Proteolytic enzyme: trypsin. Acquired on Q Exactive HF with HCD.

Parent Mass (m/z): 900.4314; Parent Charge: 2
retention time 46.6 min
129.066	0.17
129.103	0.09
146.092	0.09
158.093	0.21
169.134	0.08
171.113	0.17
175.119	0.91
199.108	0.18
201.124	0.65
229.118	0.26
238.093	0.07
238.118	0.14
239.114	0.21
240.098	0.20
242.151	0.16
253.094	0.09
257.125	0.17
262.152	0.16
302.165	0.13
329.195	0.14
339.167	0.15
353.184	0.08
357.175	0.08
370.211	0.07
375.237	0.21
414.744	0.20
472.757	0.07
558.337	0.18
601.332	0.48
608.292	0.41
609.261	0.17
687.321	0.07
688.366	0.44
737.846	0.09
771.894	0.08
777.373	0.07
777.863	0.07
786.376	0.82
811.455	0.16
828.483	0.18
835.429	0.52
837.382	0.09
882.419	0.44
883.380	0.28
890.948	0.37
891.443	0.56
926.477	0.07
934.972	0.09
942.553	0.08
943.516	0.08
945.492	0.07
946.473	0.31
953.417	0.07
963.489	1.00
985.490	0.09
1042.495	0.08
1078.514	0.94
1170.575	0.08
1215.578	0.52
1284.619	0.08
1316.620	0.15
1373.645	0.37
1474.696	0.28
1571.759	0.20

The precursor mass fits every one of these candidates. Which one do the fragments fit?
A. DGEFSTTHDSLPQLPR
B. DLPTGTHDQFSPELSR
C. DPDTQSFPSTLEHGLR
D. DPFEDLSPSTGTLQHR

B

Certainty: 99%
What each peak is:
* 175.119 = y1
* 262.152 = y2
* 375.237 = y3
* 601.332 = y5
* 688.366 = y6
* 835.429 = y7
* 963.489 = y8
* 1078.514 = y9
* 1215.578 = y10
* 608.292 = y10^2
* 1316.620 = y11
* 1373.645 = y12
* 687.321 = y12^2
* 1474.696 = y13
* 737.846 = y13^2
* 1571.759 = y14
* 786.376 = y14^2
* 229.118 = b2
* 837.382 = b8
* 158.093 = y1-17
* 945.492 = y8-18
* 946.473 = y8-17
* 777.373 = y14-18^2
* 777.863 = y14-17^2
* 201.124 = a2
* 171.113 = internal PT-28
* 199.108 = internal PT
* 239.114 = internal TH
* 253.094 = internal HD
* 357.175 = internal PTGT
* 609.261 = internal PTGTHD